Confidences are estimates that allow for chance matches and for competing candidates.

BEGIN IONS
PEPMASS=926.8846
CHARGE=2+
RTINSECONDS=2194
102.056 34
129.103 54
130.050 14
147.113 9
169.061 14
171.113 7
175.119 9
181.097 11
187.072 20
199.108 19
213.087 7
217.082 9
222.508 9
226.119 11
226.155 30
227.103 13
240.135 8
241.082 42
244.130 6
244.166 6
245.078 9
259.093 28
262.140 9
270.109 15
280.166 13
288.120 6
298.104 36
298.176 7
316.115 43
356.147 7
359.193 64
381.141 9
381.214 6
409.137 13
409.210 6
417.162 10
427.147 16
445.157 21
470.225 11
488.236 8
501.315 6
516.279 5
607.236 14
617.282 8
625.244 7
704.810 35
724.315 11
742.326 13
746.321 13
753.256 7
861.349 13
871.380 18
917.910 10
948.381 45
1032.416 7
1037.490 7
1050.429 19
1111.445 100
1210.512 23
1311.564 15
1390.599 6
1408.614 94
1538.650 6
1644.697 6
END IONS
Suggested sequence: EGEEPTVYSDEEEPKD (99%)
Modifications: none
Molecular formula: C77H113N17O36
Mass error: +0.7 ppm
From protein: Membrane-associated progesterone receptor component 1 (PGRMC1, O00264)
Position in protein: 173-188
Protein's organism: Homo sapiens
Fragment annotation:
a1 102.056
b2-18 169.061
int. PT-28 171.113
int. PT-18 181.097
b2 187.072
int. PT 199.108
int. DE-28 217.082
int. PK 226.155
int. EP 227.103
int. EE-18 241.082
y2-18 244.130
int. DE 245.078
int. EE 259.093
y2 262.140
int. PTV-18 280.166
a3 288.120
b3-18 298.104
int. PTV 298.176
b3 316.115
int. EEP 356.147
y3 359.193
a4 417.162
b4-18 427.147
b4 445.157
y4-18 470.225
y4 488.236
y5 617.282
b6-18 625.244
y12^2 704.810
b7-18 724.315
b7 742.326
y6 746.321
y7 861.349
y8 948.381
y9 1111.445
y10 1210.512
y11 1311.564
y12-18 1390.599
y12 1408.614

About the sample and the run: Species: Homo sapiens. Sample conditions: material: bladder tissue; method: LC-MS/MS, Q Exactive HF. The peptide ions were fragmented by HCD.